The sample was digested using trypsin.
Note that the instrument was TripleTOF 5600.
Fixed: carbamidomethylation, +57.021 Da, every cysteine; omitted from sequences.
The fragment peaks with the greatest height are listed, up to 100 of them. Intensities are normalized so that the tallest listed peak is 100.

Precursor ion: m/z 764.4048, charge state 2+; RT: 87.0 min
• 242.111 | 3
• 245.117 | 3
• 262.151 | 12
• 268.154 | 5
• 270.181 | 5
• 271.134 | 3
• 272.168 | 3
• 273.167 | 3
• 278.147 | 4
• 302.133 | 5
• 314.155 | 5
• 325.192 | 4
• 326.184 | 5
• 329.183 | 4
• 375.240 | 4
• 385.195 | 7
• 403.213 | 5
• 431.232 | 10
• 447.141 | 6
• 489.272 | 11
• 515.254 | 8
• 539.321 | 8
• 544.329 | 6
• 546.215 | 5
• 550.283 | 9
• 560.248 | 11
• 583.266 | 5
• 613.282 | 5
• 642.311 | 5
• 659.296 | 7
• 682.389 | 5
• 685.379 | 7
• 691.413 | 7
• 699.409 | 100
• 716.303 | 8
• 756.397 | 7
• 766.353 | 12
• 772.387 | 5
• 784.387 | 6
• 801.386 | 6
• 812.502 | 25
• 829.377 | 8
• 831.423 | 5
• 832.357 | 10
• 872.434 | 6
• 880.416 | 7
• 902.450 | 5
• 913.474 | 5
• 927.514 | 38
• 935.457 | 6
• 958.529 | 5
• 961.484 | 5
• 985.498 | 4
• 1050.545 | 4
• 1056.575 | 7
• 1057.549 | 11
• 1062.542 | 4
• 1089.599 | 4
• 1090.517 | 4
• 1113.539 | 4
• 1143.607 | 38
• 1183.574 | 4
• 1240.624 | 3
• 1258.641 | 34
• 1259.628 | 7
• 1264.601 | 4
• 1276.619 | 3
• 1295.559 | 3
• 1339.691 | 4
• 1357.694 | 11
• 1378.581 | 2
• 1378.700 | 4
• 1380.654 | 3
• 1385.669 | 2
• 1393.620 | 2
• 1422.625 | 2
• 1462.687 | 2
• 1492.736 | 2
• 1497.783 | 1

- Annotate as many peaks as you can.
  [(262.151, "y2+"), (375.240, "y3+"), (489.272, "y4+"), (699.409, "y6+"), (812.502, "y7+"), (927.514, "y8+"), (1056.575, "y9+"), (1143.607, "y10+"), (1258.641, "y11+"), (1357.694, "y12+"), (270.181, "b3+"), (716.303, "b7+"), (682.389, "y6-NH3+"), (1240.624, "y11-H2O+"), (1339.691, "y12-H2O+"), (583.266, "b6-H2O+"), (302.133, "int(VDS)")]

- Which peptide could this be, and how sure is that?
  #1 GIVDSEDLPLNISR | 99%

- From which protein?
  Heat shock protein 90-2 (HSP90-2, P55737), residues 358 to 371 (other genes whose proteins hold it: 9).

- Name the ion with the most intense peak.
  The ion observed at m/z 699.409 is y6+. It represents the last 6 residues (PLNISR), charge 1+.

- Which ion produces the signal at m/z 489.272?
  m/z 489.272, ion y4+, the last 4 residues (NISR), charge 1+.

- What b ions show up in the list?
  b3 and b7.